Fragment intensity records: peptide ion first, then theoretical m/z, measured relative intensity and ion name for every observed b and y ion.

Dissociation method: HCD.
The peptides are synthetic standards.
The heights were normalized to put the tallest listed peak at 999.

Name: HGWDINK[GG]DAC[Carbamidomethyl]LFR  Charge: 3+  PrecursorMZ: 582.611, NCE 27
175.1190 170 y(1)
195.0876 150 b(2)
298.1547 30 y(4)++
322.1874 150 y(2)
381.1670 50 b(3)
435.2714 170 y(3)
483.2330 260 b(7)++
496.1939 380 b(4)
512.2557 300 y(7)++
540.7465 160 b(8)++
569.2771 140 y(8)++
576.2651 30 b(9)++
595.3021 480 y(4)
609.2780 360 b(5)
625.8192 110 y(9)++
666.3392 739 y(5)
723.3209 320 b(6)
776.3723 70 y(11)++
781.3661 999 y(6)
804.8830 110 y(12)++
1023.5040 130 y(7)
1137.5470 50 y(8)

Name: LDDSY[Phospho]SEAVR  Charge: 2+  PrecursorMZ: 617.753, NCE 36
175.1190 999 y(1)
229.1183 470 b(2)
274.1874 90 y(2)
345.2245 410 y(3)
474.2671 110 y(4)
561.2991 659 y(5)
804.3287 410 y(6)
891.3608 689 y(7)
1006.3878 669 y(8)
1121.4147 669 y(9)

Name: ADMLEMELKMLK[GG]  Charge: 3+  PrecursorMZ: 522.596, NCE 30
187.0713 709 b(2)
261.1557 999 y(1)
318.1118 380 b(3)
374.2398 270 y(2)
503.7748 110 y(7)++
505.2803 150 y(3)
624.8381 180 y(9)++
633.3752 350 y(4)
746.4593 410 y(5)
875.5019 450 y(6)
1006.5424 519 y(7)
1135.5850 380 y(8)

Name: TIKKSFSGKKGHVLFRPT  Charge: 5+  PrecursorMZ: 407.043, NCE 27
120.0655 80 y(1)
215.1390 70 b(2)
217.1183 90 y(2)
236.1681 10 b(4)++
260.6476 20 y(4)++
317.1896 50 y(5)++
352.2101 20 y(9)+++
366.7238 20 y(6)++
369.2291 20 b(10)+++
373.2194 90 y(3)
413.9155 20 y(11)+++
433.9226 330 b(12)+++
435.2532 40 y(7)++
442.9262 60 y(12)+++
463.7640 50 y(8)++
466.9454 290 b(13)+++
491.9490 70 y(13)+++
504.6401 30 b(14)+++
520.2878 999 y(4)
520.9597 110 y(14)+++
527.8115 120 y(9)++
563.6580 160 y(15)+++
606.3563 80 y(16)+++
620.3697 50 y(11)++
633.3719 450 y(5)
650.3802 30 b(12)++
663.8857 60 y(12)++
732.4403 50 y(6)
737.4199 20 y(13)++
780.9359 40 y(14)++
926.5207 20 y(8)

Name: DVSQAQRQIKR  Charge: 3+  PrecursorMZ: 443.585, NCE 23
215.1026 100 b(2)
414.7617 20 y(6)++
450.2803 50 y(7)++
514.3096 70 y(8)++
557.8256 999 y(9)++

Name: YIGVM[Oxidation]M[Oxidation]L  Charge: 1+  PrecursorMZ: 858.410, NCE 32
277.1547 180 b(2)
279.1373 380 y(2)
334.1761 300 b(3)
426.1727 999 y(3)
433.2445 120 b(4)
525.2411 60 y(4)
580.2800 70 b(5)
582.2626 90 y(5)
695.3466 50 y(6)
727.3154 20 b(6)

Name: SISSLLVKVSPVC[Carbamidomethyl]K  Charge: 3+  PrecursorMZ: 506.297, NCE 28
147.1128 20 y(1)
201.1234 110 b(2)
288.1554 50 b(3)
307.1435 50 y(2)
409.2336 10 y(7)++
458.7679 10 y(8)++
503.2646 40 y(4)
515.3099 40 y(9)++
571.8519 40 y(10)++
590.2966 50 y(5)
615.3679 50 y(11)++
658.8840 999 y(12)++
689.3651 60 y(6)
715.4260 20 y(13)++
817.4600 60 y(7)
916.5284 40 y(8)
1029.6125 10 y(9)

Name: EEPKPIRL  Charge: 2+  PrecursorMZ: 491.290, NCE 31
259.0925 120 b(2)
288.2030 10 y(2)
313.7210 30 y(5)++
362.2474 749 y(6)++
401.2871 20 y(3)
425.7427 170 b(7)++
426.7687 10 y(7)++
498.3398 999 y(4)
626.4348 80 y(5)
723.4875 450 y(6)

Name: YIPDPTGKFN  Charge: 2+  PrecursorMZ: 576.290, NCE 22
277.1547 140 b(2)
332.1767 30 y(6)++
438.2165 999 y(8)++
663.3461 130 y(6)
778.3730 10 y(7)
875.4258 350 y(8)

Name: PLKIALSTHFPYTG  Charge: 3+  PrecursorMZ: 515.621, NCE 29
177.0870 859 y(2)
211.1441 190 b(2)
318.7258 50 b(6)++
339.2391 130 b(3)
340.1503 20 y(3)
437.2031 30 y(4)
452.3231 130 b(4)
481.2951 430 b(9)++
523.3602 90 b(5)
554.8293 999 b(10)++
584.2715 30 y(5)
603.3557 420 b(11)++
636.4443 60 b(6)
684.8873 649 b(12)++
723.4763 20 b(7)
735.4112 30 b(13)++
824.5240 30 b(8)
909.4101 20 y(8)
961.5829 40 b(9)
1108.6514 120 b(10)

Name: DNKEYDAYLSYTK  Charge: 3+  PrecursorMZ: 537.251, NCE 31
147.1128 165 y(1)
230.0771 47 b(2)
248.1605 317 y(2)
306.1736 47 y(5)++
358.1721 35 b(3)
383.1561 47 b(6)++
387.7053 59 y(6)++
411.2238 200 y(3)
418.6747 35 b(7)++
487.2147 129 b(4)
498.2558 987 y(4)
611.3399 999 y(5)
650.2780 129 b(5)
690.8377 35 y(11)++
765.3050 247 b(6)
774.4033 341 y(6)
836.3421 282 b(7)
845.4404 94 y(7)
960.4673 35 y(8)
999.4054 106 b(8)

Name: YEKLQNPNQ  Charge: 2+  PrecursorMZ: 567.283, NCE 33
147.0764 666 y(1)
261.1194 386 y(2)
293.1132 456 b(2)
358.1721 999 y(3)
472.2150 333 y(4)
534.2922 491 b(4)
662.3508 386 b(5)
776.3937 771 b(6)
841.4526 473 y(7)

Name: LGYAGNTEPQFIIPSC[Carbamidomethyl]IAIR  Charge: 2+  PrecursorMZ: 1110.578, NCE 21
175.1190 70 y(1)
288.2030 20 y(2)
334.1761 10 b(3)
359.2401 40 y(3)
405.2133 10 b(4)
576.2776 20 b(6)
677.3253 20 b(7)
707.8974 30 y(12)++
806.3679 310 b(8)
816.4396 999 y(7)
908.4747 50 y(16)++
929.5237 300 y(8)
943.9933 50 y(17)++
1025.5249 30 y(18)++
1031.4792 40 b(10)
1042.6078 80 y(9)
1054.0356 20 y(19)++
1178.5476 50 b(11)
1189.6761 50 y(10)
1291.6317 160 b(12)
1404.7158 460 b(13)
1414.7875 529 y(12)
1543.8301 60 y(13)
1644.8778 40 y(14)
1815.9421 10 y(16)
1861.9153 20 b(17)

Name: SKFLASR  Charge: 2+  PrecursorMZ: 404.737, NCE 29
175.1190 70 y(1)
216.1343 180 b(2)
262.1510 20 y(2)
333.1881 140 y(3)
361.2214 50 y(6)++
363.2027 70 b(3)
446.2722 330 y(4)
593.3406 999 y(5)